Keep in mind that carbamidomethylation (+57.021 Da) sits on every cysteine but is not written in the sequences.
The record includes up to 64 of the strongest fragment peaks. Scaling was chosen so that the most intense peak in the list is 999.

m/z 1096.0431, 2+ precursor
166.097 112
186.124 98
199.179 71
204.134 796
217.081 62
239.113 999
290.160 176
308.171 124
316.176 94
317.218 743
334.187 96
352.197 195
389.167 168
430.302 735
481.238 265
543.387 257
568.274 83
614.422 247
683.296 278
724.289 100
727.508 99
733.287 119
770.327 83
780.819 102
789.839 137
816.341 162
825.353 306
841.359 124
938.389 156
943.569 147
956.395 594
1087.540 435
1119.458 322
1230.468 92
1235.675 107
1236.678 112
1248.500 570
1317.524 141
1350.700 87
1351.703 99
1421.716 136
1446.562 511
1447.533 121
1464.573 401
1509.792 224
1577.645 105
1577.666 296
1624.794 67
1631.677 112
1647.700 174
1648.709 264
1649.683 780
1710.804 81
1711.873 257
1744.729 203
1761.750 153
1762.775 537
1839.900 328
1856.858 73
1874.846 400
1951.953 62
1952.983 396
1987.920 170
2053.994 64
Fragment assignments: 186.124 (y2-H2O) | 204.134 (y2) | 217.081 (internal-ES) | 239.113 (b2) | 317.218 (y3) | 334.187 (b3-H2O) | 352.197 (b3) | 430.302 (y4) | 481.238 (b4) | 543.387 (y5) | 568.274 (b5) | 614.422 (y6) | 683.296 (b6) | 727.508 (y7) | 770.327 (b7) | 841.359 (b8) | 938.389 (b9-H2O) | 943.569 (y9) | 956.395 (b9) | 1087.540 (prec-NH3++) | 1119.458 (b10) | 1230.468 (b11-H2O) | 1235.675 (y11) | 1236.678 (y11 isotope) | 1248.500 (b11) | 1317.524 (b12-H2O) | 1350.700 (y12) | 1351.703 (y12 isotope) | 1446.562 (b13-H2O) | 1464.573 (b13) | 1577.666 (b14) | 1648.709 (b15) | 1761.750 (b16) | 1839.900 (y17) | 1856.858 (b17-H2O) | 1874.846 (b17) | 1952.983 (y18) | 1987.920 (b18) | 2053.994 (y19)
Proposed peptide: HTIESDSADYESELAIIIGK
Probability correct: 99%
Modifications: none; Molecular formula: C95H151N23O36; Calculated monoisotopic mass: 2190.0692 Da; Error: +1.1 ppm; Intensity explained: 71%; Backbone bonds with an ion: 17 of 19; Protein: Fumarylacetoacetase-like C-terminal domain-containing protein (SMACR_01852, A0A8S9A0D3); Location: 123-142; Species: Sordaria macrospora; Precursor neutral mass: 2190.072 Da; Order not shown by the fragments: S12-E13, G19-K20

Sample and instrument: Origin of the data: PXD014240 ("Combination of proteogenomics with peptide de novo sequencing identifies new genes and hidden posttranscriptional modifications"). This sample is of Sordaria macrospora origin. Sample conditions: strain: R19027 (wild type); genotype: wild type; genome: PRJNA391581; material: mycelium; time: 7 days; medium: BMM liquid medium; method: trypsin digestion, pH 8. Enzyme used for proteolysis: trypsin.